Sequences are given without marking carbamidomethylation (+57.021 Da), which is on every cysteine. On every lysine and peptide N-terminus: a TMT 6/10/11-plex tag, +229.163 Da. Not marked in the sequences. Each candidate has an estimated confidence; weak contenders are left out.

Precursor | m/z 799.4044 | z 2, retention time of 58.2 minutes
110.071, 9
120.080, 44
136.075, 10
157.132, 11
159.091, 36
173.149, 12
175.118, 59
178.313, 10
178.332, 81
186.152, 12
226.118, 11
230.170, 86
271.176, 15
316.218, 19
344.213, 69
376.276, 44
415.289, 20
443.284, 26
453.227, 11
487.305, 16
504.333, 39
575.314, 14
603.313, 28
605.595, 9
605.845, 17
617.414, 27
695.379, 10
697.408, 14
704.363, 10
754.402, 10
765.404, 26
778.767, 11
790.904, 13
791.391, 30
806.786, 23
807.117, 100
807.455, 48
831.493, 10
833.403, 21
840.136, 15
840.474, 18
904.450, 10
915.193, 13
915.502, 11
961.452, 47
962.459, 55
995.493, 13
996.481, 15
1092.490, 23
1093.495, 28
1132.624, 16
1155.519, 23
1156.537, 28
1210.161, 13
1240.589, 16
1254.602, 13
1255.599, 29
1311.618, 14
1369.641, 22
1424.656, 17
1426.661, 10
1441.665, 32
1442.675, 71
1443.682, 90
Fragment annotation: 175.118 is y1 +R | 765.404 is y7 | 995.493 is y9 +TE | 1155.519 is y10 +C | 1254.602 is y11 +V | 344.213 is b1 +N | 443.284 is b2 +V | 603.313 is b3 +C | 704.363 is b4 +T | 833.403 is b5 +E | 904.450 is b6 +A | 961.452 is b7 +G | 1092.490 is b8 +M | 271.176 is y2-NH3 | 316.218 is a1 | 415.289 is a2 | 575.314 is a3 | 790.904 is precursor-NH3^2 | 120.080 is immonium F | 230.170 is cleaved tag | 962.459 is b7 13C | 1093.495 is b8 13C
Candidate sequences:
- NVCTEAGMFAIR (99%)
Chemical formula: C65[13C]4H113N18[15N]O20S2
Monoisotopic mass: 1596.7955 Da
Precursor error: -0.8 ppm
Share of listed intensity explained: 39%
Bond coverage: 9 of 11
Order not shown by the fragments: F9-I11

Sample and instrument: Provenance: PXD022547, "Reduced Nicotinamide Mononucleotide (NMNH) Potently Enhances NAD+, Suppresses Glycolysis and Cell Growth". Species sampled: Homo sapiens. Sample details: material: cultured cells. The digestion used trypsin. Instrument: Orbitrap Fusion Lumos, HCD.